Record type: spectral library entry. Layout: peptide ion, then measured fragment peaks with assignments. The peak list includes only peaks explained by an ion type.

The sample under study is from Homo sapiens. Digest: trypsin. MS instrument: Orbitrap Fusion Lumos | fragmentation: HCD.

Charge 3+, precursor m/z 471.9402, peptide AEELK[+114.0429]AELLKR
> 173.092 91.7 a2+
> 175.119 35.2 y1+
> 201.087 76.3 b2+
> 265.196 6.0 y4++
> 303.214 23.5 y2+
> 314.180 8.6 K[+114.0429]A internal
> 330.130 12.0 b3+
> 365.232 10.9 y6++
> 416.299 29.5 y3+
> 485.271 11.9 ELK[+114.0429] internal
> 486.305 61.2 y7++
> 529.382 30.0 y4+
> 542.847 36.6 y8++
> 598.363 72.5 y9-H2O++
> 607.367 34.2 y9++
> 658.425 39.2 y5+
> 662.883 14.1 y10-H2O++
> 671.890 16.0 y10++
> 729.462 100.0 y6+
> 971.606 28.5 y7+
Estimated probability: 99%

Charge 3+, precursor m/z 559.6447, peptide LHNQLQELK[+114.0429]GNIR
> 175.116 26.2 y1+
> 251.150 62.1 b2+
> 459.269 100.0 y4+
> 493.252 55.6 b4+
> 553.633 21.6 precursor-H2O+++
> 606.333 32.5 b5+
> 656.859 33.2 y10++
> 701.409 82.7 y5+
> 814.499 42.0 y6+
> 863.437 39.8 b7+
> 943.535 52.1 y7+
Estimated probability: 99%